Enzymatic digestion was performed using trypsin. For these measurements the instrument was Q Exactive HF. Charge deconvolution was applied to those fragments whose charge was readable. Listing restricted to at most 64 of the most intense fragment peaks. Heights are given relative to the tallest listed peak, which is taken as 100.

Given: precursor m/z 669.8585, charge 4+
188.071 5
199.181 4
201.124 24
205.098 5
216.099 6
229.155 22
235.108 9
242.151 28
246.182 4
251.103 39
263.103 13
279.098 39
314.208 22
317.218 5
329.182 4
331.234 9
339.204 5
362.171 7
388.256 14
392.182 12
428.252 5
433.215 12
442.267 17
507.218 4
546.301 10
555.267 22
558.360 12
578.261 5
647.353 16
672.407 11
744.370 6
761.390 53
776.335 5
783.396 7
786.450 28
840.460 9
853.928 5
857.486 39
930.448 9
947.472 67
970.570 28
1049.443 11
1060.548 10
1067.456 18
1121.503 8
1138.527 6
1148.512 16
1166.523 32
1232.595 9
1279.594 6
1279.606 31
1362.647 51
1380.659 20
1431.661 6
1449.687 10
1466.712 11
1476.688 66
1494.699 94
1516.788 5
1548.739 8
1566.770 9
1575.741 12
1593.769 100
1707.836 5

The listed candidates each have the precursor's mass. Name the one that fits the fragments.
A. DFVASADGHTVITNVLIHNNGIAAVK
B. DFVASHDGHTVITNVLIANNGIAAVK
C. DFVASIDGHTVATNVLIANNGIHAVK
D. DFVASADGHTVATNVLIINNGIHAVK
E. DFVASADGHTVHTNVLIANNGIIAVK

(B)
The b and y ions that match come to 9 for A, 17 for B, 5 for C, 5 for D and 5 for E.

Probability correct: 99%
Annotation: {"internal-TV": 201.124, "internal-TN": 216.099, "y2-NH3": 229.155, "a2": 235.108, "internal-GIA": 242.151, "y2": 246.182, "b2": 263.103, "internal-TVI": 314.208, "y3": 317.218, "internal-ITN": 329.182, "b3": 362.171, "y4": 388.256, "internal-VITN": 428.252, "y6": 558.360, "y7": 672.407, "y8": 786.450, "y9-NH3": 840.460, "b16(2+)": 853.928, "y9": 857.486, "y10": 970.570, "b10-H2O": 1049.443, "b10": 1067.456, "a11": 1138.527, "b11-H2O": 1148.512, "b11": 1166.523, "b12": 1279.606, "b13-H2O": 1362.647, "b13": 1380.659, "a14": 1466.712, "b14-H2O": 1476.688, "b14": 1494.699, "b15": 1593.769}